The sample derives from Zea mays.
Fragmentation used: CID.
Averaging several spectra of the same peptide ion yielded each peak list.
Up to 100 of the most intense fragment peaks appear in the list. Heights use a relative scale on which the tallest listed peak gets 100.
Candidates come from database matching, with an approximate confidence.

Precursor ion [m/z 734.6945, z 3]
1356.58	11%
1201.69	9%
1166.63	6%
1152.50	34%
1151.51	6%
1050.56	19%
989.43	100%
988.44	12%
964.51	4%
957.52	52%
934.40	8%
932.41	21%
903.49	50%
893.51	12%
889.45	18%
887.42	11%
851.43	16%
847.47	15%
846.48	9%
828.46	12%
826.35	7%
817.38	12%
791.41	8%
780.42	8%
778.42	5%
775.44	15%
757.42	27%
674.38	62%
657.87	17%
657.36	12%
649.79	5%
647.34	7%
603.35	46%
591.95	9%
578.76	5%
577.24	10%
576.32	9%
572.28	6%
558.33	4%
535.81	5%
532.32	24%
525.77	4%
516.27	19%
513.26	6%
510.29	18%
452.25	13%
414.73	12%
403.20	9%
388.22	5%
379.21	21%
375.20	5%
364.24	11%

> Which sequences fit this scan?
1. HLLPAAATAGFYGN(+0.98)C(+57.02)FYTVK [99%]

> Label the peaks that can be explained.
b3	364.24
b8-H2O++	379.21
b8++	388.22
b9-H2O++	414.73
b10++	452.25
y4	510.29
b5	532.32
b6	603.35
y5	657.36
b7	674.38
b8-H2O	757.42
b8	775.44
y6	817.38
b9-H2O	828.46
b9	846.48
b10	903.49
y7	932.41
y8	989.43
b11	1050.56
y9	1152.50
y11	1356.58

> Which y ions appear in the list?
y4, y5, y6, y7, y8, y9 and y11.

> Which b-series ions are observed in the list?
b3, b5, b6, b7, b8, b9, b10 and b11.

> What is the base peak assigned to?
m/z 989.43 is labelled y8, which refers to the last 8 residues (GNCFYTVK), charge 1+.

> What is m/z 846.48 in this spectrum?
The annotation at m/z 846.48 is b9, which stands for the first 9 residues (HLLPAAATA), charge 1+.